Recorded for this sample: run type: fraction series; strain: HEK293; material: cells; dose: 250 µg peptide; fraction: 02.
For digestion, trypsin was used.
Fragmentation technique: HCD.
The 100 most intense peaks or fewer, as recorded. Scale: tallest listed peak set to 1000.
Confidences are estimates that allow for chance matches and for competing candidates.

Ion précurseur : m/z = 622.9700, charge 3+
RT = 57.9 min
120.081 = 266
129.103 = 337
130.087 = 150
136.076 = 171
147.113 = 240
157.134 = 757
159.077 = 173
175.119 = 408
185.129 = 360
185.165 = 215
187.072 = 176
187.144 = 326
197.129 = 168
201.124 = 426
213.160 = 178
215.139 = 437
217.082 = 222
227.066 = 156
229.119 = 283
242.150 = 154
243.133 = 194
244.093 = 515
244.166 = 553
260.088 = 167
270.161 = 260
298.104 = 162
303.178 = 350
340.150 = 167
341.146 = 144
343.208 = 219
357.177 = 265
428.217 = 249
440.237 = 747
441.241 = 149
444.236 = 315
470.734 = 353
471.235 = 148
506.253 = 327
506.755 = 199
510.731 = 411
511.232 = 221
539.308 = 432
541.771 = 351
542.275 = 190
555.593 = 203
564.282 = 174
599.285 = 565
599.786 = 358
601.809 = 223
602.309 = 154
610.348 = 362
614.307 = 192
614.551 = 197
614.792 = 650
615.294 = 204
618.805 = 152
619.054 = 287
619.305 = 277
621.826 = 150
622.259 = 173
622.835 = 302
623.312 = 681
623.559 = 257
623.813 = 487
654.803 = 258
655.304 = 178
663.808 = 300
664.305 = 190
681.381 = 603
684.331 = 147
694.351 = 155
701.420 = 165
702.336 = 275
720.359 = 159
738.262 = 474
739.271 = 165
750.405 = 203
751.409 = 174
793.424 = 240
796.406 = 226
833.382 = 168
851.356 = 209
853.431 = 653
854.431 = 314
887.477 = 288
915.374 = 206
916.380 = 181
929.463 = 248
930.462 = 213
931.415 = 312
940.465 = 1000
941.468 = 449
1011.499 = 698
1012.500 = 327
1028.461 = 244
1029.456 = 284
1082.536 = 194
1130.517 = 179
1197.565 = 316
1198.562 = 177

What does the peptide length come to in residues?
It has 18 residues.

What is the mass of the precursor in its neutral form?
(m/z − 1.00728) × 3 = 1865.888 Da.

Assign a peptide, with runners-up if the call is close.
ALQDLEN[+0.9840]AASGDAAVHQR 0.99

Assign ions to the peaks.
157.134 a2, 175.119 y1, 185.129 b2, 242.150 internal AAV, 244.093 internal GDA, 260.088 internal SGD, 303.178 y2, 357.177 internal LQD, 428.217 b4, 440.237 y3, 441.241 y3 M+1, 470.734 y9++, 471.235 y9++ M+1, 506.253 y10++, 506.755 y10++ M+1, 539.308 y4, 541.771 y11++, 542.275 y11++ M+1, 599.285 y12++, 599.786 y12++ M+1, 610.348 y5, 654.803 y13-H2O++, 655.304 y13-H2O++ M+1, 663.808 y13++, 664.305 y13++ M+1, 681.381 y6, 796.406 y7, 833.382 y16-NH3++, 853.431 y8, 854.431 y8 M+1, 940.465 y9, 941.468 y9 M+1, 1011.499 y10, 1012.500 y10 M+1, 1082.536 y11, 1197.565 y12, 1198.562 y12 M+1

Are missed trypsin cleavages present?
Missed sites: 0.